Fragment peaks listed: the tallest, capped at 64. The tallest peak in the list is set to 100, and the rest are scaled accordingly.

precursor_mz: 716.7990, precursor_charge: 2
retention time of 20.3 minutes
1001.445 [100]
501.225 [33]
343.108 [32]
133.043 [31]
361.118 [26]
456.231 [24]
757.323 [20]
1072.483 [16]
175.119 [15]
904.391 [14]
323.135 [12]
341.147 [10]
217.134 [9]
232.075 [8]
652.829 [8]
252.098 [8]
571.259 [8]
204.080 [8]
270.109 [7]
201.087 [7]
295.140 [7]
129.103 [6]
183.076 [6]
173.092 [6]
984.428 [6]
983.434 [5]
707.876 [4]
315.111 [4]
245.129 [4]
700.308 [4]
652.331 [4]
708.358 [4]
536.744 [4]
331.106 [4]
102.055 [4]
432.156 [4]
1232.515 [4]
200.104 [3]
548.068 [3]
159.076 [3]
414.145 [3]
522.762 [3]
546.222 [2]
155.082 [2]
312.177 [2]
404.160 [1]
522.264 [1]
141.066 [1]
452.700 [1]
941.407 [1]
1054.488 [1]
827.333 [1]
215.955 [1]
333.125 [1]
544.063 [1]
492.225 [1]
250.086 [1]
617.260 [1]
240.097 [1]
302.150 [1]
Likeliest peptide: EAC(+57.02)APFGEDGSHR
Conf.: 99%
Calculated monoisotopic mass: 1431.5837 Da
Mass error: -0.2 ppm
Share of listed intensity explained: 79%
Cleavages seen: 10 of 12
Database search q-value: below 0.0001
Observed mass: 1431.583 Da
Fragment assignments: a1 (102.055), C(cam) immonium (133.043), a2 (173.092), y1 (175.119), b2-H2O (183.076), b2 (201.087), internal AC(+57.02)-CO (204.080), internal PF-CO (217.134), internal AC(+57.02) (232.075), internal PF (245.129), internal PFG (302.150), y2 (312.177), a3 (333.125), b3-H2O (343.108), b3 (361.118), a4 (404.160), b4-H2O (414.145), b4 (432.156), y8++ (452.700), y4 (456.231), y9-H2O++ (492.225), y9++ (501.225), y10++ (536.744), internal PFGED (546.222), y5 (571.259), y6 (700.308), y7 (757.323), y8 (904.391), y9-H2O (983.434), y9 (1001.445), y10 (1072.483), y11 (1232.515)

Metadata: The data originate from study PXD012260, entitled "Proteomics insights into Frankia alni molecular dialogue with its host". Sample from Frankia alni ACN14a. Experimental condition: strain: ACN14a. Peptides were produced with trypsin as the protease. Measurements were performed with Q Exactive as the instrument.